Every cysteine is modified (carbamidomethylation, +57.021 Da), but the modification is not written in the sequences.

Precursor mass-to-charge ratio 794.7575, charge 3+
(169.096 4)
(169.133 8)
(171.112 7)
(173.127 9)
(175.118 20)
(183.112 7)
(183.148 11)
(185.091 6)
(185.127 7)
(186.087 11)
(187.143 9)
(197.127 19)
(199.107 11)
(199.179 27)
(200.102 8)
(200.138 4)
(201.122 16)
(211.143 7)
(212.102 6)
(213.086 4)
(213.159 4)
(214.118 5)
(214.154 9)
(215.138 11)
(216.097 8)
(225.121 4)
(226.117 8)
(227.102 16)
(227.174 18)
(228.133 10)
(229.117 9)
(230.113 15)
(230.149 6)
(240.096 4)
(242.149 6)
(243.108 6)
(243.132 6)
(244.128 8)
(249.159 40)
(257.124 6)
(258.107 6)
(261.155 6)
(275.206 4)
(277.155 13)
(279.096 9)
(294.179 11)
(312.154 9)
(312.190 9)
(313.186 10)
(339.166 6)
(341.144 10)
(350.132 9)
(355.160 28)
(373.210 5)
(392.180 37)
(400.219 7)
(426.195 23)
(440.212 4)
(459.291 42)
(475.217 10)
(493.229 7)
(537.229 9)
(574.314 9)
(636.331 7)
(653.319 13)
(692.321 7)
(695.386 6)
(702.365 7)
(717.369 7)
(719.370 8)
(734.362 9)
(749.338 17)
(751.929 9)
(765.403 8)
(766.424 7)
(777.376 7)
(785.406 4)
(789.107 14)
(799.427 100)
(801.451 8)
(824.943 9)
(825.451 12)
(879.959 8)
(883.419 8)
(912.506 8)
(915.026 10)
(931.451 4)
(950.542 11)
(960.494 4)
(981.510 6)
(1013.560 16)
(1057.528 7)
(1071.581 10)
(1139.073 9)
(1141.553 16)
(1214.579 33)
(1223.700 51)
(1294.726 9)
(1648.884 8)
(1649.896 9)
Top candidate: IYDLTQPEQAPITIPQDPSKK
Assignment confidence: 0.98
Modifications: none
Calculated monoisotopic mass: 2381.2478 Da
Matched intensity: 46%
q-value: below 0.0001
Organism: Phaeodactylum tricornutum
Precursor neutral mass: 2381.251 Da
Fragment assignments: 230.149 y4^2+; 249.159 a2; 275.206 y2; 277.155 b2; 294.179 int. PIT-H2O; 312.190 int. PIT; 313.186 int. PSK; 341.144 int. PQD; 355.160 int. QPE; 392.180 b3; 400.219 y7^2+; 426.195 int. PEQA; 459.291 y4; 493.229 int. YDLT; 574.314 y5; 636.331 int. PEQAPI; 653.319 int. PQDPSK; 702.365 y6; 734.362 b6; 799.427 y7; 824.943 y15^2+; 825.451 y15^2+ isotope; 879.959 y16-H2O^2+; 912.506 y8; 1013.560 y9; 1141.553 b10-H2O; 1223.700 y11; 1294.726 y12; 1648.884 y15; 1649.896 y15 isotope

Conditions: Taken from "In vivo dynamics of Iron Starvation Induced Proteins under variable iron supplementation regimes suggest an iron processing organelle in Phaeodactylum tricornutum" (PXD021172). Source species: Phaeodactylum tricornutum. The sample: material: cells. The digesting enzyme was trypsin. Acquisition was done on Q Exactive Plus.